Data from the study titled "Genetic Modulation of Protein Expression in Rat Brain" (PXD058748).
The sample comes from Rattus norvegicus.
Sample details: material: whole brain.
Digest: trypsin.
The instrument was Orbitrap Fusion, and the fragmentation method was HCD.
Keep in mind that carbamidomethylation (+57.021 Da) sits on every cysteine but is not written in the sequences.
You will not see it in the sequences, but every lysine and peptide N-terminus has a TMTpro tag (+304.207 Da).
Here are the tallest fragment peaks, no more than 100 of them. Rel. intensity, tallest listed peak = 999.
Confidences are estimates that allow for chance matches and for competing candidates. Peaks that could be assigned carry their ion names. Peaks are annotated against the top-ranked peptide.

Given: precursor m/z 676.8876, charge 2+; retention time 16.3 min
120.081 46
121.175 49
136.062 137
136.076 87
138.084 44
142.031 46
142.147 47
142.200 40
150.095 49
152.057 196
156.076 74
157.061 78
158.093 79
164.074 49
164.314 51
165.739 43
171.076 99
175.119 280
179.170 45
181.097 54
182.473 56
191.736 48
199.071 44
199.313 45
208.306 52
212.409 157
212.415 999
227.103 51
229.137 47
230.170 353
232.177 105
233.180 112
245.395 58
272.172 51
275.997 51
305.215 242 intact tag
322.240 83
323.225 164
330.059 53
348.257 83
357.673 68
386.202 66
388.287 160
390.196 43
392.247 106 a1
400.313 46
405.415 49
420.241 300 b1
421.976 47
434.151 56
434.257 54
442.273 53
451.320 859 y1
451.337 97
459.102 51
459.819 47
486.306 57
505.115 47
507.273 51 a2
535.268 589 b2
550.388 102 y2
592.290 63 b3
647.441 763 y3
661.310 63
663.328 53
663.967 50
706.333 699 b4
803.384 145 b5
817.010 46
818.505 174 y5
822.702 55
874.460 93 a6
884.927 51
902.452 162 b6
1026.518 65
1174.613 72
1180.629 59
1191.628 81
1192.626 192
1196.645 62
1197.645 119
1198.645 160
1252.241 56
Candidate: DDGNPVK 98%
PTMs: only the fixed ones | Chemical formula: C46[13C]14H99N11[15N]4O19 | Calculated monoisotopic mass: 1351.7593 Da | Precursor error: +1.0 ppm | Bonds covered: 6 of 6 | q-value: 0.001 | Organism: Rattus norvegicus | Measured neutral mass: 1351.761 Da | Order taken from the database: none